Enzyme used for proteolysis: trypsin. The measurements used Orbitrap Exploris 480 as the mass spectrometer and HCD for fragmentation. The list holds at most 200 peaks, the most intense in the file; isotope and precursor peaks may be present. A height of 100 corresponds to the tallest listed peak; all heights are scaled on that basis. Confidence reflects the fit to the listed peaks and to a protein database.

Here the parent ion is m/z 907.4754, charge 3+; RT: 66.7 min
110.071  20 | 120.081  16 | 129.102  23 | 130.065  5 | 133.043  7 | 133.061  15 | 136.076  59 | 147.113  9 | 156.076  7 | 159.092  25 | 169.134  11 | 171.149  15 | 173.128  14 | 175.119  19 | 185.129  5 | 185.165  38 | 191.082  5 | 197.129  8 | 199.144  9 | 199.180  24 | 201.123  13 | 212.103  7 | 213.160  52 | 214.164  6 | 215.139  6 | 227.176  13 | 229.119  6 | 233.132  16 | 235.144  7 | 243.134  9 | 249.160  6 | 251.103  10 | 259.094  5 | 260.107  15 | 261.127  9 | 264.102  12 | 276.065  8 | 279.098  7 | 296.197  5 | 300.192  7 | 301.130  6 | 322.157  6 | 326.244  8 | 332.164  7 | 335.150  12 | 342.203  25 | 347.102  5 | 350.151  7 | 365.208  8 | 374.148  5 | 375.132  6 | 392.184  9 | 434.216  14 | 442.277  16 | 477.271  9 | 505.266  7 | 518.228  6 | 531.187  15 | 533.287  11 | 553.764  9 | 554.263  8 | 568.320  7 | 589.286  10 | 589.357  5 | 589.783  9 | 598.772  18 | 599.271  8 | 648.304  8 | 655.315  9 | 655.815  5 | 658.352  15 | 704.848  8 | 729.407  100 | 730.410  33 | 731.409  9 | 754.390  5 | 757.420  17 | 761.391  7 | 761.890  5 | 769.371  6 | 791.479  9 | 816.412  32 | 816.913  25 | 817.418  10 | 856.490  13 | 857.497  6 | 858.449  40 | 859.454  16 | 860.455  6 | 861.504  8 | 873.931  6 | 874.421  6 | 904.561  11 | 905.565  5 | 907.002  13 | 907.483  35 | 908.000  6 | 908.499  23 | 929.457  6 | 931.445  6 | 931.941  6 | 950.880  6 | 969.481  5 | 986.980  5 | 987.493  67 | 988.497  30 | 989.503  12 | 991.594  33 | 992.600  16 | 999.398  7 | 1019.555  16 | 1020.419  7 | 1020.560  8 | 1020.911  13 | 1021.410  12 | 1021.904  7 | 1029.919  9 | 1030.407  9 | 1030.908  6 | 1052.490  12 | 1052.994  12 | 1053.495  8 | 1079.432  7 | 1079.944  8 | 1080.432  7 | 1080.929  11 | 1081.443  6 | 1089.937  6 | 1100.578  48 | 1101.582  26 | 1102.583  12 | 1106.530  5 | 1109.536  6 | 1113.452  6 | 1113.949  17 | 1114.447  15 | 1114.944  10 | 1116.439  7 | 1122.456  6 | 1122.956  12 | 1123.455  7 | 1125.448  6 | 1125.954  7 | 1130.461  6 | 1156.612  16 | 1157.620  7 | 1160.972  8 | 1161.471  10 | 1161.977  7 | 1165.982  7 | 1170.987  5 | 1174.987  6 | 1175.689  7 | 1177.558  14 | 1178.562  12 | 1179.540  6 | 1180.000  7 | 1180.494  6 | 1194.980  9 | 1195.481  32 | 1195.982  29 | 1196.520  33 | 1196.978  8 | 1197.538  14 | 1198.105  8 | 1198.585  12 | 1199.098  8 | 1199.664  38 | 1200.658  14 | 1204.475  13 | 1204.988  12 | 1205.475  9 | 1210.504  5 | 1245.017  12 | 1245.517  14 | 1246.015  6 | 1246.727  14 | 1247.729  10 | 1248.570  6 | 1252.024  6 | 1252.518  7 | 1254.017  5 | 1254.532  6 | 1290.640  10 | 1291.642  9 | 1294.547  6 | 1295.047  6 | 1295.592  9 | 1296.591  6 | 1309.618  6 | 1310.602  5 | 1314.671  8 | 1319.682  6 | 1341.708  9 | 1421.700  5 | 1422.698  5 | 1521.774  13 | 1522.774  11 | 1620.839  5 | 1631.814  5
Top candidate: VIIPRPDISPSAC(cam)DVLEEPVVVC(cam)R
Reliability: almost certain, 99%
Runners-up: -
Formula: C118H198N32O37S2 | Bond coverage: 17 of 23 | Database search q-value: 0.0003 | Neutral mass: 2719.404 Da
Marked peaks: imm. C(cam) = 133.043 | y1+ = 175.119 | a2+ = 185.165 | b2+ = 213.160 | b2+ isotope = 214.164 | internal PVV = 296.197 | b3+ = 326.244 | y2+ = 335.150 | internal VLE = 342.203 | internal AC(cam)D = 347.102 | y6++ = 365.208 | internal C(cam)DV = 375.132 | y3+ = 434.216 | internal PSAC(cam)D = 531.187 | y4+ = 533.287 | y6+ = 729.407 | y6+ isotope = 730.410 | y6+ 2nd isotope = 731.409 | b14++ = 761.391 | b14++ isotope = 761.890 | b7+ = 791.479 | y7+ = 858.449 | y7+ isotope = 859.454 | y7+ 2nd isotope = 860.455 | b8+ = 904.561 | b8+ isotope = 905.565 | y8-H2O+ = 969.481 | y8+ = 987.493 | y8+ isotope = 988.497 | y8+ 2nd isotope = 989.503 | b9+ = 991.594 | b9+ isotope = 992.600 | y9+ = 1100.578 | y9+ isotope = 1101.582 | y9+ 2nd isotope = 1102.583 | b11+ = 1175.689 | b12+ = 1246.727 | b12+ isotope = 1247.729 | y11+ = 1314.671 | b14+ = 1521.774 | b14+ isotope = 1522.774 | b15+ = 1620.839